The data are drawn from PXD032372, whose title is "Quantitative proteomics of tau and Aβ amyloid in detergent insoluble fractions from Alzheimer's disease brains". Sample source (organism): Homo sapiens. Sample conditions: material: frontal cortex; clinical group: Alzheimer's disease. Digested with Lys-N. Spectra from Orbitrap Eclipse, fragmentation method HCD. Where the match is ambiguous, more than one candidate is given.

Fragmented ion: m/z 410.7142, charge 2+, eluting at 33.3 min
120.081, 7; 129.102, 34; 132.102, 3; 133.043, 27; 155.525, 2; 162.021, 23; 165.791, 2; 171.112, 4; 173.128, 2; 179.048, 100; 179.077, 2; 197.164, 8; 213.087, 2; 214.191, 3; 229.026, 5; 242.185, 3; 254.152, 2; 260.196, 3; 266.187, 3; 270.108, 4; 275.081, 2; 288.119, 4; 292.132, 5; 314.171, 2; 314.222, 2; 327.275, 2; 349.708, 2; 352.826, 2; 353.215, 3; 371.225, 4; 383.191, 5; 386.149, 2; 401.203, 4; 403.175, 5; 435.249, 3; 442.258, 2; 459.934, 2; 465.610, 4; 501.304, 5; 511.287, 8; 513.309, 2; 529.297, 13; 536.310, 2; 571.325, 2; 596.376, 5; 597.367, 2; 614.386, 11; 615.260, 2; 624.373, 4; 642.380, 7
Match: KIEASLC[Carbamidomethyl], highly likely
Chemical formula: C34H61N9O12S
Precursor mass error: -2.7 ppm
Intensity explained: 58%
Cleavages seen: 5 of 6
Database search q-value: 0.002
Source protein: Guanine nucleotide-binding protein G(I)/G(S)/G(O) subunit gamma-3 (GNG3, P63215)
Residues: 24-30
Precursor neutral mass: 819.414 Da
What each peak is: y1+ 179.05 | immonium C(cam) 133.04 | b5+ 529.30 | a6+ 614.39 | b5-H2O+ 511.29 | b6+ 642.38 | a5+ 501.30 | y2+ 292.13 | b6-H2O+ 624.37 | EAS internal 288.12 | b3+ 371.23 | IEAS internal 401.20 | EAS-H2O internal 270.11 | b3-H2O+ 353.22 | a2+ 214.19 | b2+ 242.19 | b4+ 442.26 | IEA internal 314.17